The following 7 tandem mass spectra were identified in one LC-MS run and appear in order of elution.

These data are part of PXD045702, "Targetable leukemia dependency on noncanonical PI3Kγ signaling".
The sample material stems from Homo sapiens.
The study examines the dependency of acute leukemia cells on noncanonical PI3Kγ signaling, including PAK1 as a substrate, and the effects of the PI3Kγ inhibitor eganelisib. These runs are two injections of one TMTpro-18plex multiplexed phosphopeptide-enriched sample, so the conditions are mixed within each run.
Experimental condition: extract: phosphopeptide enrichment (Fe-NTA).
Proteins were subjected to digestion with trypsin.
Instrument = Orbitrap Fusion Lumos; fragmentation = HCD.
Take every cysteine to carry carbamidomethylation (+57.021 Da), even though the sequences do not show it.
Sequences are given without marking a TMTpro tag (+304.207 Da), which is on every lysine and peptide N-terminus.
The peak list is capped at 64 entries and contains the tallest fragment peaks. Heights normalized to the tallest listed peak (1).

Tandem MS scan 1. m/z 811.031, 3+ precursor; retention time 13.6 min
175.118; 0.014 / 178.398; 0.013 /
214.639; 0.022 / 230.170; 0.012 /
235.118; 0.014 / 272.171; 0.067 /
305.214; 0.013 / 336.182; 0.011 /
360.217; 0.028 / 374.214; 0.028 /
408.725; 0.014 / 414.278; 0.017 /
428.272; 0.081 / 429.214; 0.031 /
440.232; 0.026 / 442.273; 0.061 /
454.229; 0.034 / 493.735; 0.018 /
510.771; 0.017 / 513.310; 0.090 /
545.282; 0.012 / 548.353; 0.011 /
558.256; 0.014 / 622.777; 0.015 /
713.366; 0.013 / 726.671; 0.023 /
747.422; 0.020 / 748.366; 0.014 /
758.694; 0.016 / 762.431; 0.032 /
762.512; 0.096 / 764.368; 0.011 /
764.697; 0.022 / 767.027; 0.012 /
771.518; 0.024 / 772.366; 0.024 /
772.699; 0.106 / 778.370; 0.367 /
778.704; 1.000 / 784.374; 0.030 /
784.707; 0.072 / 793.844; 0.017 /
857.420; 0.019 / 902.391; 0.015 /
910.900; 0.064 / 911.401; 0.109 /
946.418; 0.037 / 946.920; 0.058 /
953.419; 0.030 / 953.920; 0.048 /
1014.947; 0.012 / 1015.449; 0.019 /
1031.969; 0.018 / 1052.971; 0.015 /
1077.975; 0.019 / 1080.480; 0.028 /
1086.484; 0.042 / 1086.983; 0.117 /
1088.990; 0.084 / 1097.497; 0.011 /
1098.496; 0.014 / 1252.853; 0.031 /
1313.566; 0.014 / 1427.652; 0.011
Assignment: HAPHCLS[+79.9663]EEEGEQDRPR
Conf.: almost certain, 99%
Peaks accounted for: prec-H3PO4+++ iso1 at 778.704, prec-H3PO4+++ at 778.370, y15-H3PO4++ iso1 at 911.401, b2+ at 513.310, y3+ at 428.272, y2+ at 272.171, y15-H3PO4++ at 910.900, b1+ at 442.273, y16-H3PO4++ iso1 at 946.920, b14-H3PO4++ iso1 at 953.920, y16-H3PO4++ at 946.418, b5++ at 454.229, y7++ at 429.214, b14-H3PO4++ at 953.419, b4++ at 374.214, y3++ at 214.639, b4+ at 747.422, y7+ at 857.420, y8++ at 493.735, a1+ at 414.278, y13-H3PO4++ at 793.844, b6++ at 510.771, y10++ at 622.777, y11-H3PO4+ at 1313.566, y9++ at 558.256, y1+ at 175.118, y9-H2O+ iso1 at 1098.496, cleaved tag at 305.214, b7-H3PO4++ at 545.282, y9-H2O+ at 1097.497, y5++ at 336.182

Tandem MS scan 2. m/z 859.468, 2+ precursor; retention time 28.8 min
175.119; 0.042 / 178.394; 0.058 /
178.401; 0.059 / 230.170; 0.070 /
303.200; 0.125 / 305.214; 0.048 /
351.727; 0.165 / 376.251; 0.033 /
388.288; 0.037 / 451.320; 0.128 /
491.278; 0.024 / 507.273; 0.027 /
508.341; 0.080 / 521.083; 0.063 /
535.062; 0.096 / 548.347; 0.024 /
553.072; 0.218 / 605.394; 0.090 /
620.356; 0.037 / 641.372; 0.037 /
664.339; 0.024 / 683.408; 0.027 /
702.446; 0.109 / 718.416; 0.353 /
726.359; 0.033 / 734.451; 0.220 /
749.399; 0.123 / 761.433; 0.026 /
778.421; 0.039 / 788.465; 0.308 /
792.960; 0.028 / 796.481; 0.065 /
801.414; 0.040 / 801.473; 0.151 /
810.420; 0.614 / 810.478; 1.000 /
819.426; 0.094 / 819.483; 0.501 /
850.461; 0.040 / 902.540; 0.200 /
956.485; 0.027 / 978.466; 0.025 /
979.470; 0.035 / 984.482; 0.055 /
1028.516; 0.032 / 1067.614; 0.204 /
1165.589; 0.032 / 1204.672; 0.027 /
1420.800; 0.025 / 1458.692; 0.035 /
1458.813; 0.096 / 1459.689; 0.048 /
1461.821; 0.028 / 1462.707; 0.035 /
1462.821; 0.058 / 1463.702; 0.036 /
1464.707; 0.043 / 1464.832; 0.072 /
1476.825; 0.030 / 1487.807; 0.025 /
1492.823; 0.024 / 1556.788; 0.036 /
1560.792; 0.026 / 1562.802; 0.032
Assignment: SRTS[+79.9663]PAPWK
Conf.: highly likely, 85%
Not ruled out: SRT[+79.9663]SPAPWK [less likely, 10%]
Peaks accounted for, assuming the first: prec-H3PO4++ at 810.478, b4-H3PO4+ at 718.416, y4-NH3+ at 788.465, y3+ at 734.451, y5+ at 902.540, y1+ at 451.320, b6+ at 984.482, cleaved tag at 305.214, prec-H2O++ at 850.461, a6+ at 956.485, b2+ at 548.347

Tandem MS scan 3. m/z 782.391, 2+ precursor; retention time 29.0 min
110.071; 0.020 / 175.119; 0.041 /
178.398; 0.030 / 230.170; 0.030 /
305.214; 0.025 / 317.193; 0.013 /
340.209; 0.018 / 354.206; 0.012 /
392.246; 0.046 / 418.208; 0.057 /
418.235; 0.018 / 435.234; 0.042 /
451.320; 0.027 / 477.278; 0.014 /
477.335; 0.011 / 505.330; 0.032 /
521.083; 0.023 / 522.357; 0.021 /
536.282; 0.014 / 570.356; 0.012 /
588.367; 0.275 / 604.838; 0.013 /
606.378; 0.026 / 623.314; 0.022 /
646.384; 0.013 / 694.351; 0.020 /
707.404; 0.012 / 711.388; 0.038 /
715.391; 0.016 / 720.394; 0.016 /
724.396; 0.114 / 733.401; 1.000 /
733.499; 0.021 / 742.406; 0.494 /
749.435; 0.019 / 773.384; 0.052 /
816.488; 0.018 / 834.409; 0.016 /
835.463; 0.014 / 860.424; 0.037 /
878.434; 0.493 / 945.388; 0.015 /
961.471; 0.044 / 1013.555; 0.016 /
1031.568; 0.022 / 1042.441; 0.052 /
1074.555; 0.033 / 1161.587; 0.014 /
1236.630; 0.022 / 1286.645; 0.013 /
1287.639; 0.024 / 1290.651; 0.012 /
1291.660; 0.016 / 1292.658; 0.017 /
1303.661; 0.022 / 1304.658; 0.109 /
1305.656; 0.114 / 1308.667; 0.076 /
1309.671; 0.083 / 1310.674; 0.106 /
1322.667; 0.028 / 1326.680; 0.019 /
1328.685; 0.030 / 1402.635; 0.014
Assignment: SLT[+79.9663]PSASTPYR
Conf.: highly likely, 95%
Peaks accounted for: prec-H3PO4++ at 733.401, y8+ at 878.434, b3-H3PO4+ at 588.367, y3-NH3+ at 418.208, prec-H2O++ at 773.384, b1+ at 392.246, y9-H3PO4+ at 961.471, y3+ at 435.234, y1+ at 175.119, y8-H2O+ at 860.424, y10-H3PO4+ at 1074.555, b2+ at 505.330, cleaved tag at 305.214, b8-H3PO4+ at 1031.568, y5+ at 623.314, y6+ at 694.351, y4+ at 536.282, a2+ at 477.335

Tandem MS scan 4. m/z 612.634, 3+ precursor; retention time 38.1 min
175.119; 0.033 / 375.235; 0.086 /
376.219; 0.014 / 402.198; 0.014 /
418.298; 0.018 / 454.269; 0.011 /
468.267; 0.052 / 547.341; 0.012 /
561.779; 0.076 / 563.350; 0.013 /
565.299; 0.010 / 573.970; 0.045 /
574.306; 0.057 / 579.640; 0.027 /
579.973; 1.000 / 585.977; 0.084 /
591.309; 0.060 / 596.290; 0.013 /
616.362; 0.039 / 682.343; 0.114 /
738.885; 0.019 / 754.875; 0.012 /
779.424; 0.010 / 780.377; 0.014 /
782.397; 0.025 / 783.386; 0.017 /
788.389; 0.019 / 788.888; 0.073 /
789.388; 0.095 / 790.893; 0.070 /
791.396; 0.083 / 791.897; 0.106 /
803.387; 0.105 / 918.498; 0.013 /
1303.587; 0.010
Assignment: LES[+79.9663]YRPDTDLSR
Conf.: almost certain, 99%
Peaks accounted for: prec-H3PO4+++ at 579.973, b9-H3PO4++ at 682.343, y7+ at 803.387, y3+ at 375.235, y9++ at 561.779, y5+ at 591.309, b7-H3PO4++ at 574.306, b5-H3PO4++ at 468.267, b3-H3PO4+ at 616.362, y1+ at 175.119, b11-H3PO4++ at 782.397, b10-H3PO4++ at 738.885, b1+ at 418.298, y7++ at 402.198, y10-H3PO4++ at 596.290, b2+ at 547.341, b4-H3PO4+ at 779.424

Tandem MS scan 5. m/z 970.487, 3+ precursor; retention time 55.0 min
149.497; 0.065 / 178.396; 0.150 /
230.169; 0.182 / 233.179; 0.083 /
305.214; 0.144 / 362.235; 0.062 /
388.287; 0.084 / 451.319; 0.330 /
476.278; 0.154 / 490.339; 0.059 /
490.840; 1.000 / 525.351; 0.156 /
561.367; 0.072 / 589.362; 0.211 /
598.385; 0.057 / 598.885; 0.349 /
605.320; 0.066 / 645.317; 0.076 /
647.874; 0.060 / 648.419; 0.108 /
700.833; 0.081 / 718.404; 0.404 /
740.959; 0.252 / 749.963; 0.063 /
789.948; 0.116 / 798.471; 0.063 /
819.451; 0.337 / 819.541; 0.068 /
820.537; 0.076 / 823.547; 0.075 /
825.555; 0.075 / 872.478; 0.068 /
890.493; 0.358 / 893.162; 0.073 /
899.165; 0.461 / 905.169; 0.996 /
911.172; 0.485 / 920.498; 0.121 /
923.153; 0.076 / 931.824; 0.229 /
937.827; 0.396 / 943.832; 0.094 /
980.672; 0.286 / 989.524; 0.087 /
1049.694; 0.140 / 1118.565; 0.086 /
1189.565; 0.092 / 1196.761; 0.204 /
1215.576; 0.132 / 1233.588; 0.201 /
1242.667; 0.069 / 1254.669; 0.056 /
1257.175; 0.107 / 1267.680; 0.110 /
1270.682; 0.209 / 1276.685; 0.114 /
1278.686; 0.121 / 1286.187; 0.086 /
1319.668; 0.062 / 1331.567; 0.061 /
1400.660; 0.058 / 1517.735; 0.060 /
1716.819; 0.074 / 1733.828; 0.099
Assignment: GNIETTS[+79.9663]EDGQVFS[+79.9663]PKK
Conf.: highly likely, 95%
Peaks accounted for: y3++ at 490.840, b4+ at 718.404, prec-H3PO4+++ at 937.827, y5-H3PO4++ at 598.885, b5+ at 819.451, y1+ at 451.319, y3+ at 980.672, y8-H3PO4++ at 740.959, b3+ at 589.362, y5-H3PO4+ at 1196.761, b9-H3PO4+ at 1233.588, y4-H3PO4++ at 525.351, b2+ at 476.278, cleaved tag at 305.214, y4-H3PO4+ at 1049.694, b6+ at 920.498, y8++ at 789.948, y6-H3PO4++ at 648.419, b7-H3PO4+ at 989.524, b8-H3PO4+ at 1118.565, a3+ at 561.367, y9-H3PO4++ at 798.471, b1+ at 362.235, b9+ at 1331.567, y5++ at 647.874, b12-H3PO4+ at 1517.735

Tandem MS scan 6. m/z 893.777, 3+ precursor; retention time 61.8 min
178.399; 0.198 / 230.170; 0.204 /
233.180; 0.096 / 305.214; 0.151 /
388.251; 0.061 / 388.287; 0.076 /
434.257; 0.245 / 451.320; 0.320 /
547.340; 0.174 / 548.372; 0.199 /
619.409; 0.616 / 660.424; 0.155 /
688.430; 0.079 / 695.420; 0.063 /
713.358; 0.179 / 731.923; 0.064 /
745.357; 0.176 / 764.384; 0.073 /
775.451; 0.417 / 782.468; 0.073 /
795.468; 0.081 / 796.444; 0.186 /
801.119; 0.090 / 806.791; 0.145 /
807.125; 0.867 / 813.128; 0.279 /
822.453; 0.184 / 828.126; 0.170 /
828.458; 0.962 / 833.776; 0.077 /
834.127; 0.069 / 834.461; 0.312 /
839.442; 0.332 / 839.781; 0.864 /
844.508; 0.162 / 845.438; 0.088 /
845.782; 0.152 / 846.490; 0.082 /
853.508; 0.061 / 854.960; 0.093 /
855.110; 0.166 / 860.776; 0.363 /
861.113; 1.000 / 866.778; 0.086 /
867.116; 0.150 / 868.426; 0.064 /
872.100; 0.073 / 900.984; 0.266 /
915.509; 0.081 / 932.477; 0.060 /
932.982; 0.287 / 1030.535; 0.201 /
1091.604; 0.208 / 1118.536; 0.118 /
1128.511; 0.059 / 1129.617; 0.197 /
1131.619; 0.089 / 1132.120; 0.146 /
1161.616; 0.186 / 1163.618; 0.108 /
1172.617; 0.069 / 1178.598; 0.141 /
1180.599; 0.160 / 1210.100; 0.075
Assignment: EIIDAS[+79.9663]DKEGM[+15.9949]S[+79.9663]PAK
Conf.: almost certain, 99%
Peaks accounted for: prec-H3PO4+++ at 861.113, y3+ at 619.409, b4+ at 775.451, y1+ at 451.320, b1+ at 434.257, b7-H3PO4+ at 1030.535, b9-H3PO4++ at 796.444, b2+ at 547.340, b3+ at 660.424, cleaved tag at 305.214, b9++ at 845.438, b5+ at 846.490, b6-H3PO4+ at 915.509, y4-H3PO4+ at 688.430, b8-H3PO4++ at 731.923, y10-H3PO4++ at 868.426, b7+ at 1128.511

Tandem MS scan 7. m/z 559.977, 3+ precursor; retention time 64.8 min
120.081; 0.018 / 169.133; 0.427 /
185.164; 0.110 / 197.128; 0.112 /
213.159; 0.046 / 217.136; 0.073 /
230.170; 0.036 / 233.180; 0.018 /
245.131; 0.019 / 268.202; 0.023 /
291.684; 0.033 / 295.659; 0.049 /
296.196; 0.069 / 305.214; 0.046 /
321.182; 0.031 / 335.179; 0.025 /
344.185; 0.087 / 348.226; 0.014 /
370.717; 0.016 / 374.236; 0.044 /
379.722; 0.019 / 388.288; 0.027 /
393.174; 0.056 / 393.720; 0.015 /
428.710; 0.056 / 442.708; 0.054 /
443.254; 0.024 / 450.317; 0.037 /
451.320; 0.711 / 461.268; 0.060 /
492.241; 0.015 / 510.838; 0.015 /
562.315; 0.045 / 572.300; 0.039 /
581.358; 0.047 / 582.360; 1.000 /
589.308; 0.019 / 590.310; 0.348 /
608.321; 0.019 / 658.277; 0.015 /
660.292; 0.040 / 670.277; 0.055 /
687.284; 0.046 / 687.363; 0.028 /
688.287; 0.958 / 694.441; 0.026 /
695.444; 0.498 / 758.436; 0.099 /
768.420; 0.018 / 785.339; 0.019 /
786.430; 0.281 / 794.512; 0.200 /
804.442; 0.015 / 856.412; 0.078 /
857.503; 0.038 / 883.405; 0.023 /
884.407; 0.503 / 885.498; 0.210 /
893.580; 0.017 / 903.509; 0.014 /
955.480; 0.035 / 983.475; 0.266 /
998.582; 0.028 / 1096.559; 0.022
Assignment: S[+79.9663]SEPVVIMK
Conf.: highly likely, 90%
Not ruled out: SS[+79.9663]EPVVIMK [less likely, 10%]
Peaks accounted for, assuming the first: y2+ at 582.360, b3+ at 688.287, y1+ at 451.320, b5+ at 884.407, y3+ at 695.444, internal PV-CO at 169.133, b3-H3PO4+ at 590.310, b5-H3PO4+ at 786.430, b6+ at 983.475, b6-H3PO4+ at 885.498, y4+ at 794.512, internal PV at 197.128, internal VI-CO at 185.164, a5+ at 856.412, internal IM-CO at 217.136, internal PVV at 296.196, b2-H3PO4+ at 461.268, b3-H2O+ at 670.277, internal VI at 213.159, cleaved tag at 305.214, a3+ at 660.292, a6+ at 955.480, y2++ at 291.684, b7-H3PO4+ at 998.582, b4-H3PO4+ at 687.363, b7+ at 1096.559, b4+ at 785.339, internal IM at 245.131, y5+ at 893.580, y3++ at 348.226